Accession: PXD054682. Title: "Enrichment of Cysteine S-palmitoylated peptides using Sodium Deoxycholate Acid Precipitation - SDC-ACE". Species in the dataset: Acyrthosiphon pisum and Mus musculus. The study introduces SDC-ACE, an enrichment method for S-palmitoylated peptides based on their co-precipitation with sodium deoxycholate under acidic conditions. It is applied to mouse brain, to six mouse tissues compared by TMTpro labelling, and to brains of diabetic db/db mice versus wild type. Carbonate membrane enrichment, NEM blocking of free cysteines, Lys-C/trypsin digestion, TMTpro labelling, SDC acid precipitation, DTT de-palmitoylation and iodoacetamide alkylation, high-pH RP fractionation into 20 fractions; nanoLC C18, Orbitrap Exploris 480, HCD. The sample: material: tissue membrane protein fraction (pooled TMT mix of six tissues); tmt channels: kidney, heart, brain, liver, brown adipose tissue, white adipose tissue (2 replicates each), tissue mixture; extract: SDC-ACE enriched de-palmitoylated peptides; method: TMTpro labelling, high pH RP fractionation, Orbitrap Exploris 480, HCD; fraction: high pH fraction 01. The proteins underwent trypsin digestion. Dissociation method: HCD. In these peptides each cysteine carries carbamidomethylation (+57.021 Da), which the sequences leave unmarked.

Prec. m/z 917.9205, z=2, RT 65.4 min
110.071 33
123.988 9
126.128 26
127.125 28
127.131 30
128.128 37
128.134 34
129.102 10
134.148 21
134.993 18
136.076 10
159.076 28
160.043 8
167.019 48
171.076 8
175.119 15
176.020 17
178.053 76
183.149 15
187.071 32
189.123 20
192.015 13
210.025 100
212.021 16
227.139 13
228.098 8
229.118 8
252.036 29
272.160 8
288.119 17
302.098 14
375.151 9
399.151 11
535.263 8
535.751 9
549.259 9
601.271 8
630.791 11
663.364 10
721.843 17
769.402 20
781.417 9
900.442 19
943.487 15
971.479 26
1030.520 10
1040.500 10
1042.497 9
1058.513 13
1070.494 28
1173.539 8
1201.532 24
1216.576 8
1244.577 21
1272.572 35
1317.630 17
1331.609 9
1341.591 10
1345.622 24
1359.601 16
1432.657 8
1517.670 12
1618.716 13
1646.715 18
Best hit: DADPILRCEMASTGEVA
Conf.: 0.99
Molecular formula: C74H123N21O29S2; Precursor mass error: +1.5 ppm; Share of listed intensity explained: 31%; Backbone bonds with an ion: 10 of 16; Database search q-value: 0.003; Protein: Carbamoyl-phosphate synthase [ammonia], mitochondrial (Cps1, Q8C196); Position in protein: 1320-1336; Organism: Mus musculus; Measured neutral mass: 1833.826 Da; Termini: one end was not made by the enzyme; Order not fixed by the main ion series: D1-A2, I5-R7, C8-E9, T13-G14, V16-A17
Peak assignments: 189.123 -> y2, 187.071 -> b2, 302.098 -> b3, 399.151 -> b4, 781.417 -> b7, 1070.494 -> b9, 535.751 -> b9++, 1201.532 -> b10, 601.271 -> b10++, 1272.572 -> b11, 1359.601 -> b12, 1517.670 -> b14, 1646.715 -> b15, 1341.591 -> b12-H2O, 159.076 -> a2, 1042.497 -> a9, 1173.539 -> a10, 1244.577 -> a11, 1331.609 -> a12, 1618.716 -> a15, 288.119 -> internal-TGE, 375.151 -> internal-STGE, 769.402 -> internal-PILRCE